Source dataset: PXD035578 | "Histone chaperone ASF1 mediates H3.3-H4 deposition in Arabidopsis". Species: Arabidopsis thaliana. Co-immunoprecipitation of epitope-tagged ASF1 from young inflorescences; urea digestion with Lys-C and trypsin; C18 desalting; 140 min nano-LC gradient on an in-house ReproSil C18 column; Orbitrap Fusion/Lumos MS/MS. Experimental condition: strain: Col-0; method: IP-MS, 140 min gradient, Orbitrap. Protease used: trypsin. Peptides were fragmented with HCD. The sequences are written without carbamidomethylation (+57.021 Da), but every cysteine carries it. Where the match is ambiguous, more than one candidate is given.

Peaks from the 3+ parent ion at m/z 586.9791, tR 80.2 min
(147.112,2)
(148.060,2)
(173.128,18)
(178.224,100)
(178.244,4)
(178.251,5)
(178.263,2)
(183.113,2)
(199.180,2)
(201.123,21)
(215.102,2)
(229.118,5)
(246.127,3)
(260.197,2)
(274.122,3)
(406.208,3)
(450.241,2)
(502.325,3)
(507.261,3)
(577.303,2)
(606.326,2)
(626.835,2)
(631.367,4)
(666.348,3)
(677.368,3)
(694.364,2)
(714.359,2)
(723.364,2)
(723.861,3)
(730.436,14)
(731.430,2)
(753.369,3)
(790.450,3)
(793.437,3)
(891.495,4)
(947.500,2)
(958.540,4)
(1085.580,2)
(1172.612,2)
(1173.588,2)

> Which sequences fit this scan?
SIICLSGHTLAVTCVK
Posterior probability: 99%
Also possible: none in contention

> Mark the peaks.
y1	147.112
y3	406.208
y4	507.261
y5	606.326
y6	677.368
y7	790.450
y8	891.495
y10	1085.580
y11	1172.612
y13^2	723.364
b2	201.123
b11^2	577.303
b12^2	626.835
y13-H2O^2	714.359
b2-H2O	183.113
a2	173.128
y13^2+i	723.861

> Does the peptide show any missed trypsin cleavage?
Zero.

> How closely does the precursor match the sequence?
The computed m/z is 586.9795; the error is therefore -0.8 ppm.

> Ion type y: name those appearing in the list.
y1, y3, y4, y5, y6, y7, y8, y10, y11 and y13.

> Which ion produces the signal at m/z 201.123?
The peak at m/z 201.123 is assigned to b2, which represents the first 2 residues (SI), charge 1+.